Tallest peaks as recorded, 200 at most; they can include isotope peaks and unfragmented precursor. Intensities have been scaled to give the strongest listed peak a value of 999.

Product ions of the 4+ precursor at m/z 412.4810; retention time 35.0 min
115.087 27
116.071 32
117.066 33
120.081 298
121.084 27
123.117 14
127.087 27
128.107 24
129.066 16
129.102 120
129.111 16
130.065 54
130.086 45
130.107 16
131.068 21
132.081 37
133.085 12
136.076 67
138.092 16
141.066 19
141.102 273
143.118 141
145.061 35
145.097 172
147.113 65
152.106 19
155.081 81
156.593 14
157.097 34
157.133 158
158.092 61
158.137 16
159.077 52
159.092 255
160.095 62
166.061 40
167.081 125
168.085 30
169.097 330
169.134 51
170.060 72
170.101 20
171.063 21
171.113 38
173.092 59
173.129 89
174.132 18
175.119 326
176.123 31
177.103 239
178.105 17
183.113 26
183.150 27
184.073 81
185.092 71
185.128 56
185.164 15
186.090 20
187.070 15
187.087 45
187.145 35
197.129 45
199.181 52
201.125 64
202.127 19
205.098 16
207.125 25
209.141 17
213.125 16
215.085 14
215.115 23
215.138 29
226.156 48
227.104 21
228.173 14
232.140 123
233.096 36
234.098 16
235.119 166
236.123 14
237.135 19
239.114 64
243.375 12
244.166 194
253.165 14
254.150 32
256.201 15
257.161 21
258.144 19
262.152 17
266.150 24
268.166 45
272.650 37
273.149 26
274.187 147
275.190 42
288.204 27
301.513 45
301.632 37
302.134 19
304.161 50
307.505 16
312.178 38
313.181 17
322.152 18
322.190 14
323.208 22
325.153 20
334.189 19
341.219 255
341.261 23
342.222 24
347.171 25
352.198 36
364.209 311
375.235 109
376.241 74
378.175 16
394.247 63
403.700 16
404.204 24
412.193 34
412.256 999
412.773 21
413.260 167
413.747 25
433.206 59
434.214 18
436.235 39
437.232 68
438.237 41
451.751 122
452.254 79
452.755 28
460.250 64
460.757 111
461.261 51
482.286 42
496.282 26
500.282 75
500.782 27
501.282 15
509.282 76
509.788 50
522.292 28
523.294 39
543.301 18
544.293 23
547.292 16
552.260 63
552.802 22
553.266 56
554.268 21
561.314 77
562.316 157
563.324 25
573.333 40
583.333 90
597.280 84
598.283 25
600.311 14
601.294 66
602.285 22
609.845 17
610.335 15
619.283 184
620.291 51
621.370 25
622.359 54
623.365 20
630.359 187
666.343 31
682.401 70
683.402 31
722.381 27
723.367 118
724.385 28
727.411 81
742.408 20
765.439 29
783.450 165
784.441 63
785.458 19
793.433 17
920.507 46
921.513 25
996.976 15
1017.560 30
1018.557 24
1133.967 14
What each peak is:
175.119	y1
312.178	y2
156.593	y2^2
482.286	y4
583.333	y5
682.401	y6
783.450	y7
920.507	y8
460.757	y8^2
307.505	y8^3
1017.560	y9
509.282	y9^2
552.802	y10^2
145.061	b2
258.144	b3
158.092	y1-17
765.439	y7-18
451.751	y8-18^2
500.282	y9-18^2
544.293	y10-17^2
117.066	a2
176.123	y1 13C
313.181	y2 13C
452.254	y8-18^2 13C
452.755	y8-18^2 13C2
461.261	y8^2 13C
500.782	y9-18^2 13C
501.282	y9-18^2 13C2
509.788	y9^2 13C
683.402	y6 13C
921.513	y8 13C
1018.557	y9 13C
Possible sequences:
- SGLTAISPHTVTGLHR [0.99]
Formula: C71H119N23O22
Calculated mass: 1645.8900 Da
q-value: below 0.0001
Measured neutral mass: 1645.895 Da
Order not shown by the fragments: S1-G2, T4-I6, G13-L14

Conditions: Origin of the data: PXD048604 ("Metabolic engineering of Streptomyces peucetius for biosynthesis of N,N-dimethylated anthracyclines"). Sampled organism(s): Streptomyces peucetius subsp. caesius. Peptides were generated by digestion with trypsin. Instrument: Q Exactive HF, HCD.